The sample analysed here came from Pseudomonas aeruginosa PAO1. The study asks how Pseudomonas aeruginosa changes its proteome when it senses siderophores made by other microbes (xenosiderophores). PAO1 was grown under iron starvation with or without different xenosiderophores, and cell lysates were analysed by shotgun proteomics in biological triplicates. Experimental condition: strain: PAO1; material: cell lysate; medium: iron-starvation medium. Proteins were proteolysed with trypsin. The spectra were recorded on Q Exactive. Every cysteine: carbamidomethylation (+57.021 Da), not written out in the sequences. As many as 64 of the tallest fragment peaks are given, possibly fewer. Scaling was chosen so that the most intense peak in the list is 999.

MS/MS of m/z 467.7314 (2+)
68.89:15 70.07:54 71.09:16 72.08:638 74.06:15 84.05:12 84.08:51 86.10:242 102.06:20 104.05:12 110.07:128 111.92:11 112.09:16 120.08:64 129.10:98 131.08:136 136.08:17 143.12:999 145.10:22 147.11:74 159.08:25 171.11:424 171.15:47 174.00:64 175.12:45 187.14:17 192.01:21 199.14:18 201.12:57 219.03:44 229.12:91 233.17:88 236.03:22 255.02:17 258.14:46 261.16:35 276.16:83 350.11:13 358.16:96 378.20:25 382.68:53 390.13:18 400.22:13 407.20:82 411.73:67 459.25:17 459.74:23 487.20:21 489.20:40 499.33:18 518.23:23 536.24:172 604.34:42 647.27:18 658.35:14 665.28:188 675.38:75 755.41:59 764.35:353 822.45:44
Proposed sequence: AVVEEMEK
ID confidence: 99%
Alternative assignments: n/a
Modifications: none; Explained intensity: 71%; Backbone bonds with an ion: 6 of 7; Species: Pseudomonas aeruginosa; Measured neutral mass: 933.448 Da; Residues the ladder does not order: A1-V2
Peak identities: y1 (147.11), y2 (276.16), y3 (407.20), y4 (536.24), y5 (665.28), y6 (764.35), y6^2 (382.68), b2 (171.11), y1-H2O (129.10), y2-H2O (258.14), y4-H2O (518.23), y5-H2O (647.27), a2 (143.12), VV-CO internal (171.15), VV internal (199.14), VE-CO internal (201.12), VE internal (229.12), VEE internal (358.16), EEM internal (390.13), VEEM internal (489.20), imm. V (72.08), imm. E-H2O (84.05), imm. K-NH3 (84.08), imm. E (102.06), imm. M (104.05)